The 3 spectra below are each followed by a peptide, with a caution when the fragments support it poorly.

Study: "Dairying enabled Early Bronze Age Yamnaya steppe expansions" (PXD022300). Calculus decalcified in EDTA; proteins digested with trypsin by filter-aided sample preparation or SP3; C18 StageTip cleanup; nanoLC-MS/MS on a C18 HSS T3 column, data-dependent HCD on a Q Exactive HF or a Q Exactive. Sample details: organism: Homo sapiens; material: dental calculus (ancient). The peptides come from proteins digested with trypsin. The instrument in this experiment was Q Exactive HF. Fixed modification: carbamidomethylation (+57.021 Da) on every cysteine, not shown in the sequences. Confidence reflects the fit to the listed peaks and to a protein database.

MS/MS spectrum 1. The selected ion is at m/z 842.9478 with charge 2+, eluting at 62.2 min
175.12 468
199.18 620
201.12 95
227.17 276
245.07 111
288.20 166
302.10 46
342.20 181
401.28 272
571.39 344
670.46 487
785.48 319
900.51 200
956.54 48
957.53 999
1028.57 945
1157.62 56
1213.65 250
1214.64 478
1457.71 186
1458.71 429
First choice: LLDEGQAGDN(+0.98)VGLLLR via the M+1 peak
Confidence: 70%
Alternative assignments: LLDEGQ(+0.98)AGDN(+0.98)VGLLLR (10%); ILDEGQ(+0.98)AGDN(+0.98)VGLLLR (10%)
Fragment assignments (top candidate): y1 (175.12), a2 (199.18), b2 (227.17), int DE (245.07), y2 (288.20), int DEG (302.10), b3 (342.20), y3 (401.28), y5 (571.39), y6 (670.46), y7 (785.48), y8 (900.51), y9 (957.53), y10 (1028.57), y12 (1213.65), y14 (1457.71), y14 iso1 (1458.71)

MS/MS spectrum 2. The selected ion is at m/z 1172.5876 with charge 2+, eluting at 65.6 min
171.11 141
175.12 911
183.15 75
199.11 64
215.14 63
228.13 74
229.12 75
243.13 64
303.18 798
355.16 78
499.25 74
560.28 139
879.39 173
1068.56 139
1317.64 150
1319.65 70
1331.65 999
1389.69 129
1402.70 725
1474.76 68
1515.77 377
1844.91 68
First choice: AVDNVNDVIAPEIIGFDAADQR via the M+2 peak
Confidence: 80%
Alternative assignments: AVDNVN(+0.98)DVIAPEIIGFDAADQR via the M+1 peak (5%)
Either deamidation, or the instrument picked a heavier isotope.
Fragment assignments (top candidate): b2 (171.11), y1 (175.12), int EI-CO (215.14), int EI (243.13), y2 (303.18), b5 (499.25), y5 (560.28), y8 (879.39), y12 (1331.65), y13 (1402.70), y14 (1515.77)

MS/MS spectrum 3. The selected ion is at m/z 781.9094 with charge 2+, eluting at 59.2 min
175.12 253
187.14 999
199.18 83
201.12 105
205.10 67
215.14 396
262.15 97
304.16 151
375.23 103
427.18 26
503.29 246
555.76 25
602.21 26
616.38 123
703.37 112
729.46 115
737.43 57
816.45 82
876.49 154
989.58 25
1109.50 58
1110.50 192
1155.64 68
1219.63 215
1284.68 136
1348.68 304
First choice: TIQ(+0.98)N(+0.98)DIM(+15.99)LLQLSR
Confidence: 98%
Formula: C66H115N17O24S; Residues the ladder does not order: T1-I2, N4-D5
Fragment assignments: y1 (175.12), a2 (187.14), int LS (201.12), b2 (215.14), y2 (262.15), y3 (375.23), y4 (503.29), y5 (616.38), y6 (729.46), y7 (876.49), y8 (989.58), y10-CH4SO (1155.64), y10 (1219.63), y11-CH4SO (1284.68), y11 (1348.68)